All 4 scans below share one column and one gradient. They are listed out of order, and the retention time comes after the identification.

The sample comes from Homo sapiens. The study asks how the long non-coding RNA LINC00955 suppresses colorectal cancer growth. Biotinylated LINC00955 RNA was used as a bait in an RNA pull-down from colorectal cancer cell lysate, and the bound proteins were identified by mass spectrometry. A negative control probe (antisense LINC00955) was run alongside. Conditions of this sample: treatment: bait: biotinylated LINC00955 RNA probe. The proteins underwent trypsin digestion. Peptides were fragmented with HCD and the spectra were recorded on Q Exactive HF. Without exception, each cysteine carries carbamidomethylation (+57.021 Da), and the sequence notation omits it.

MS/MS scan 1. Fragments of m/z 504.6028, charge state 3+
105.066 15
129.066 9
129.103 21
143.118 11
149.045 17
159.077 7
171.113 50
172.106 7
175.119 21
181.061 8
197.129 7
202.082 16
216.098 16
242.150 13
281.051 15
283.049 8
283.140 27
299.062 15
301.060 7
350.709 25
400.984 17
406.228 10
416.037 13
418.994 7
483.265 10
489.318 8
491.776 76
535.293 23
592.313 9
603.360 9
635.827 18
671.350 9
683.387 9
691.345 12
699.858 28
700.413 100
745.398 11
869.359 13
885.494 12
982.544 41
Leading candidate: LGASNSPGQPNSVKR (secure, 99%)
Fragment assignments:
- 129.066: internal GA
- 143.118: a2
- 159.077: internal AS
- 171.113: b2
- 175.119: y1
- 202.082: internal SN
- 216.098: internal GAS
- 242.150: b3
- 283.140: internal PGQ
- 350.709: y6 2+
- 406.228: y7-NH3 2+
- 483.265: y9-NH3 2+
- 489.318: y4
- 491.776: y9 2+
- 535.293: y10 2+
- 592.313: y11 2+
- 603.360: y5
- 635.827: y12 2+
- 671.350: y13 2+
- 683.387: y6-NH3
- 691.345: y14-NH3 2+
- 699.858: y14 2+
- 700.413: y6
- 885.494: y8
- 982.544: y9
Retention time: 13.5 min

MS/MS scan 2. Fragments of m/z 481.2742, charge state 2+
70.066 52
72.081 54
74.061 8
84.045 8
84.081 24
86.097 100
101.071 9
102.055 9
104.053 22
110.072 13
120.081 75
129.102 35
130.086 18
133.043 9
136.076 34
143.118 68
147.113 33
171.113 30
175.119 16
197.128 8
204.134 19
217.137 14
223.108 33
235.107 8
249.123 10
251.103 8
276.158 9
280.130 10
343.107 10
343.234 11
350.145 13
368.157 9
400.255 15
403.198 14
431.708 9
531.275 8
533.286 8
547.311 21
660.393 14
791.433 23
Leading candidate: AVMISAIEK (secure, 99%)
Fragment assignments:
- 72.081: V immonium
- 84.045: E-H2O immonium
- 84.081: K-NH3 immonium
- 86.097: L/I immonium
- 102.055: E immonium
- 104.053: M immonium
- 129.102: y1-H2O
- 130.086: y1-NH3
- 143.118: a2
- 147.113: y1
- 171.113: b2
- 276.158: y2
- 403.198: internal MISA
- 547.311: y5
- 660.393: y6
- 791.433: y7
Retention time: 37.6 min

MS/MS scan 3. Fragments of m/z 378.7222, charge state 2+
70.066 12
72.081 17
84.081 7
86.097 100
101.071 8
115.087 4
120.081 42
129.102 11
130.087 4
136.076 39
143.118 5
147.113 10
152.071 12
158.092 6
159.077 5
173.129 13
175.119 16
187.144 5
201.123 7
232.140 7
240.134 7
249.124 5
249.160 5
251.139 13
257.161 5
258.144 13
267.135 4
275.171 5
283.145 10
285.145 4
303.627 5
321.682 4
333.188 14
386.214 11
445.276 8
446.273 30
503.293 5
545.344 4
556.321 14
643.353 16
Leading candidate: LSGLGGPR (probable, 90%) or LSGPGLGR (outside chance, 10%)
Another sequence also explains some of the peaks.
Fragment assignments for the first candidate:
- 70.066: P immonium
- 86.097: L/I immonium
- 158.092: y1-NH3
- 173.129: a2
- 175.119: y1
- 201.123: b2
- 240.134: b3-H2O
- 258.144: b3
- 386.214: y4
- 556.321: y6
- 643.353: y7
Retention time: 19.4 min

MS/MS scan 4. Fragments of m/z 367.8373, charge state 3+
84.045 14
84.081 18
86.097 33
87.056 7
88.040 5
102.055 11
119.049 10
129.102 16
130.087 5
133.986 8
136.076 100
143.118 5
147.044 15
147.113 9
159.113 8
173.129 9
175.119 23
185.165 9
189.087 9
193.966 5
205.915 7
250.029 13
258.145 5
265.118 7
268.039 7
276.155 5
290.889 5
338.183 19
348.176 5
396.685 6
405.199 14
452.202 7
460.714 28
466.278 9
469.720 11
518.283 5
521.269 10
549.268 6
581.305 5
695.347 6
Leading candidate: YENNDKYR (secure, 99%)
Fragment assignments:
- 84.045: E-H2O immonium
- 84.081: K-NH3 immonium
- 87.056: N immonium
- 88.040: D immonium
- 102.055: E immonium
- 136.076: Y immonium
- 175.119: y1
- 265.118: a2
- 338.183: y2
- 348.176: y5 2+
- 396.685: y6-NH3 2+
- 405.199: y6 2+
- 460.714: y7-H2O 2+
- 466.278: y3
- 469.720: y7 2+
- 581.305: y4
- 695.347: y5
Retention time: 10.8 min